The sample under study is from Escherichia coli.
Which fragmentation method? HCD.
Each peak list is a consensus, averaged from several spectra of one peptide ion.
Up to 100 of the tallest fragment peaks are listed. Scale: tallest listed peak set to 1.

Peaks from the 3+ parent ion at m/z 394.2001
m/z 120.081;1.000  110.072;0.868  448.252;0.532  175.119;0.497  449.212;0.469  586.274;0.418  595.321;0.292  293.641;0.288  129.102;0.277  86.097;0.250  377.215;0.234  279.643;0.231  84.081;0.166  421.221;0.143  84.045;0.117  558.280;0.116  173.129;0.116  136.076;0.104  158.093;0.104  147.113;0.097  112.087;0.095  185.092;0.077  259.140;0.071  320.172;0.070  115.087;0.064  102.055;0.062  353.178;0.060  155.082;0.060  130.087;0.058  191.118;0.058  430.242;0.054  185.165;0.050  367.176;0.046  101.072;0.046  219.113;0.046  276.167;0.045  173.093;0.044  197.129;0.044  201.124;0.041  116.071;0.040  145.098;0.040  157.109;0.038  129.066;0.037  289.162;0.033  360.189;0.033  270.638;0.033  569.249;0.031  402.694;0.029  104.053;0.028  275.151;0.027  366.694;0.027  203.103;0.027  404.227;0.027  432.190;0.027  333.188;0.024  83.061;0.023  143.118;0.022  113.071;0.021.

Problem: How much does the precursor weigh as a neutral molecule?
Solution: It is 1179.578 Da, since (m/z − 1.00728) × 3 gives that value.

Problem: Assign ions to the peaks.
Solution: 84.045: imm E-H2O | 102.055: imm E | 110.072: imm H | 112.087: imm R-NH3 | 120.081: imm F | 136.076: imm Y | 145.098: int(AT-CO) | 155.082: int(AT-H2O) | 157.109: y1-H2O | 158.093: y1-NH3 | 173.093: int(AT) | 175.119: y1 | 185.092: int(TT-H2O) | 191.118: int(FA-CO) | 203.103: int(TT) | 219.113: int(FA) | 259.140: y2-NH3 | 276.167: y2 | 289.162: y5-H2O++ | 293.641: b4++ | 320.172: b2 | 360.189: y3-NH3 | 366.694: y6++ | 367.176: b5++ | 377.215: y3 | 402.694: b6++ | 421.221: a3 | 430.242: y4-H2O | 432.190: b3-NH3 | 448.252: y4 | 449.212: b3 | 558.280: a4 | 569.249: b4-NH3 | 586.274: b4 | 595.321: y5

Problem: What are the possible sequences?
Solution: RYEHFATTR
Probability: 99%

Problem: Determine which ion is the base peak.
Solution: m/z 120.081 is labelled imm F, which refers to the immonium ion of phenylalanine.

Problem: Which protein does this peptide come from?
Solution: Cytosine permease (codB, P0AA82), residues 349 to 357.

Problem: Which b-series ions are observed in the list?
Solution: b2, b3, b4, b5 and b6.

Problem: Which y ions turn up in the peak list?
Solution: y1, y2, y3, y4, y5 and y6.